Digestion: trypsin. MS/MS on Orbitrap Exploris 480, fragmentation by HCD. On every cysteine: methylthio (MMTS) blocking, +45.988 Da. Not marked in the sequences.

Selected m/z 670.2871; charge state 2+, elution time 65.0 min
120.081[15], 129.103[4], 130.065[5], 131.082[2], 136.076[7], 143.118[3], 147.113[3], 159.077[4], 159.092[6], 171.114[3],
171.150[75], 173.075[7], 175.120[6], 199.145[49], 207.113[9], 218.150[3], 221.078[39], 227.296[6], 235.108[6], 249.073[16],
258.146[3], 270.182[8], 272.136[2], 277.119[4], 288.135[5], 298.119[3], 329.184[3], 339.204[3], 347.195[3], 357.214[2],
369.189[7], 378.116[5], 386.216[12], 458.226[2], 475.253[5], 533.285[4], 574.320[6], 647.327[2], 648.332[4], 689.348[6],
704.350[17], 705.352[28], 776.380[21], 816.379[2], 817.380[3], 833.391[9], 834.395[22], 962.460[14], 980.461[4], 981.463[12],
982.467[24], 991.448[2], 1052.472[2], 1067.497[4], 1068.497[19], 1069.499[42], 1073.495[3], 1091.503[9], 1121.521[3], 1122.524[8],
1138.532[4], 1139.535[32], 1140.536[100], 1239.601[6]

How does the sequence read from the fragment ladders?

The neutral mass is 1338.560 Da for the 2+ precursor at m/z 670.2871.

Take water plus a proton (19.018) as the start and read the y series from the C-terminus:
y1 147.113: +128.095 = K
y2 218.150: +71.037 = A
y3 347.195: +129.045 = E
y4 475.253: +128.058 = Q
y5 574.320: +99.067 = V
y6 689.348: +115.028 = D
y7 776.380: +87.032 = S
y8 962.460: +186.080 = W
y9 1091.503: +129.043 = E
Remainder from the last y ion to MH+: 248.06 = a gap that could be C(+45.99) + V, or M(+15.99) + T

Start at 1.007 (a proton) and follow the b series from the N-terminus:
b2 249.073: +248.066 = a gap that could be C(+45.99) + V, or M(+15.99) + T
b3 378.116: +129.043 = E

What the steps support is [248.066 Da]EWSDVQEAK; they leave the rest open.

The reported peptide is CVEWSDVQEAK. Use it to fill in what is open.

C(+45.99)V accounts for the 248.066 gap (calc. 248.065).
Peptide mass: 1338.558 Da (calculated).

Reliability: 99%
Fragment ions: y1-H2O 129.103 | y1 147.113 | immonium W 159.092 | y2 218.150 | a2 221.078 | b2 249.073 | y3-H2O 329.184 | y3 347.195 | b3 378.116 | y4-NH3 458.226 | y4 475.253 | y5 574.320 | y6 689.348 | y7 776.380 | y8 962.460 | y9-H2O 1073.495 | y9 1091.503